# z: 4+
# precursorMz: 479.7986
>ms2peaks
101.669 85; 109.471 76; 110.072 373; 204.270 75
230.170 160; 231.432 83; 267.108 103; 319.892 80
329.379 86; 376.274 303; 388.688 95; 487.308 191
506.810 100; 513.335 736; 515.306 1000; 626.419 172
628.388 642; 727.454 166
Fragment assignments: 110.072 is immonium H, 230.170 is tag ion, 267.108 is internal EH, 376.274 is y_1, 487.308 is a_3, 513.335 is y_2, 515.306 is b_3, 626.419 is y_3, 628.388 is b_4, 727.454 is b_5
Peptide: [+229.1629]-VGEIVLALEHLHK[+229.1629] (prob. 99%)
PTMs: a TMT 6/10/11-plex tag on the N-terminus and a TMT 6/10/11-plex tag on K13
Chemical formula: C83[13C]8H152N20[15N]2O22
Theoretical neutral mass: 1915.1661 Da
Error: -0.4 ppm
Explained intensity: 85%
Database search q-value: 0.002
Precursor neutral mass: 1915.165 Da
Order not shown by the fragments: V1-E3, L6-H10

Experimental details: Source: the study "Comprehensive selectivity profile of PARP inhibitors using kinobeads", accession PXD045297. The sample was sourced from Homo sapiens. Sample details: material: lysate mix of HEK293, K-562, HepG2 cells and placenta; method: kinobeads pull-down, TMT labelled. The digestion used trypsin.